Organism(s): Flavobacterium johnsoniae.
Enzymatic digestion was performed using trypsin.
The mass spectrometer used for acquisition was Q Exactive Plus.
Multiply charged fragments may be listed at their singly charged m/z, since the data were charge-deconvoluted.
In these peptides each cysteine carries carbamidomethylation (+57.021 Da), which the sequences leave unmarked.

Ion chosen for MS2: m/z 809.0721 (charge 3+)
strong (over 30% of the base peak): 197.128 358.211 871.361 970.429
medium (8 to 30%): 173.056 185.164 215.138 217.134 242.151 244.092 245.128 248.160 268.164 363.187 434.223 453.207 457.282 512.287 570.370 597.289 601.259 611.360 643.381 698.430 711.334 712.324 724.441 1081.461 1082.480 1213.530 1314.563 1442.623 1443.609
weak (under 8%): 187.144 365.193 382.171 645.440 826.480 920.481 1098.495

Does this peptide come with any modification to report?
No modifications to list.

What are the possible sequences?
LTAPFIVLQGATDQVCNYADTK - confident, 99%

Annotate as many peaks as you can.
- y2, 248.160
- y3, 363.187
- y4, 434.223
- y5, 597.289
- y6, 711.334
- y7, 871.361
- y8, 970.429
- y9, 1098.495
- y11, 1314.563
- y13, 1442.623
- b2, 215.138
- b6, 643.381
- y9-NH3, 1081.461
- b2-H2O, 197.128
- b3-H2O, 268.164
- b5-H2O, 512.287
- b7-H2O, 724.441
- a2, 187.144
- PF-CO internal, 217.134
- LQ internal, 242.151
- DQ internal, 244.092
- PF internal, 245.128
- PFI internal, 358.211
- PFIV internal, 457.282

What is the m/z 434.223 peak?
m/z 434.223 corresponds to y4, i.e. the last 4 residues (ADTK), charge 1+.